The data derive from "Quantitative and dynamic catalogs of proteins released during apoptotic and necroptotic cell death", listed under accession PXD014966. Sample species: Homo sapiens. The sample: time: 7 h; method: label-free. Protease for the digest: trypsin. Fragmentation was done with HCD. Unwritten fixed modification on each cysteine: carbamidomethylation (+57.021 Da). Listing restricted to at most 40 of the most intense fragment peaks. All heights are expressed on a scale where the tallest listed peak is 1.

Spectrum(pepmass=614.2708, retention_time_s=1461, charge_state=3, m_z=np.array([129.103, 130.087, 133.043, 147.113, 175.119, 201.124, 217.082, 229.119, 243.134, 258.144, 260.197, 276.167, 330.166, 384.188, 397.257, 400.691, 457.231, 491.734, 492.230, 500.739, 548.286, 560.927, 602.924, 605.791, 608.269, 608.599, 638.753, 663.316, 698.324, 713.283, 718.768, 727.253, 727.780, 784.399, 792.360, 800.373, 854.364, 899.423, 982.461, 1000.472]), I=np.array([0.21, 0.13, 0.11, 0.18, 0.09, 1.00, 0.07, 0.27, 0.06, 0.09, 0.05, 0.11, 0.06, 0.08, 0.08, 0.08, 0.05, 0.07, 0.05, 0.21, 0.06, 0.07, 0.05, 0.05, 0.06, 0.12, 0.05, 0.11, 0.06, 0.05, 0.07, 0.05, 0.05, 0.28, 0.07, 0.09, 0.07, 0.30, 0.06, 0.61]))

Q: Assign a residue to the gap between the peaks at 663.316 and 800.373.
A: The observed gap, 137.057, agrees with the residue mass of histidine (H), 137.059.

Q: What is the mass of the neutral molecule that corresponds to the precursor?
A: From (m/z − 1.00728) × 3 we get 1839.791 Da.

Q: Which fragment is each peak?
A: 129.103 (y1-H2O) | 147.113 (y1) | 130.087 (y1-NH3) | 608.599 (precursor-NH3+++) | 663.316 (y5) | 133.043 (a1) | 800.373 (y6) | 258.144 (y2-NH3) | 400.691 (y6++) | 792.360 (y13++) | 560.927 (y14+++) | 698.324 (y11++) | 548.286 (y4) | 608.269 (precursor-H2O+++) | 457.231 (y7++)

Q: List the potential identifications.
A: CPSTHSEELHDCIQK
Est. probability: 0.99